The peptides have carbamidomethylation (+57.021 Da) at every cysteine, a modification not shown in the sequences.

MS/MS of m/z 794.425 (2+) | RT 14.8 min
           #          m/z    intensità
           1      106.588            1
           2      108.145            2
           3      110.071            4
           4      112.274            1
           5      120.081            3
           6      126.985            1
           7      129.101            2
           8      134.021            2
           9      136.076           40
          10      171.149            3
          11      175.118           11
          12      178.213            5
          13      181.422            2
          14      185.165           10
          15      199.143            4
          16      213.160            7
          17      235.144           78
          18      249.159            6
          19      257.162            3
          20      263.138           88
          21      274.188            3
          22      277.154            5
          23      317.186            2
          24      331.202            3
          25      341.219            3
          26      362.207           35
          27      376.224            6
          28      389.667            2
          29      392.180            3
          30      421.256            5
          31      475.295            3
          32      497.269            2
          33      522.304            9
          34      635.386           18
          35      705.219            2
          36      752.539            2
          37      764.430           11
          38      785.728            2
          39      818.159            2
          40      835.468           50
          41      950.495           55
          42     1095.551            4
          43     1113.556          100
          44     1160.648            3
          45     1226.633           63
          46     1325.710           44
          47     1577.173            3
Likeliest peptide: YVVLYDAELTFVR - 99%
Share of listed intensity explained: 93%; Bonds covered: 11 of 12; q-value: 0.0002
Assignments:
120.08: Imm-F
136.08: Imm-Y
171.15: internal VV-CO
175.12: y1
185.17: internal VL-CO
199.14: internal VV
213.16: internal VL
235.14: a2
249.16: internal LY-CO
257.16: y2-NH3
263.14: b2
274.19: y2
277.15: internal LY
362.21: b3
376.22: internal VLY
392.18: internal LYD
421.26: y3
475.30: b4
522.30: y4
635.39: y5
764.43: y6
835.47: y7
950.50: y8
1095.55: y9-H2O
1113.56: y9
1226.63: y10
1325.71: y11

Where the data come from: Sample conditions: material: cells. The protein sample was treated with trypsin for digestion. The instrument in this experiment was Orbitrap Fusion Lumos.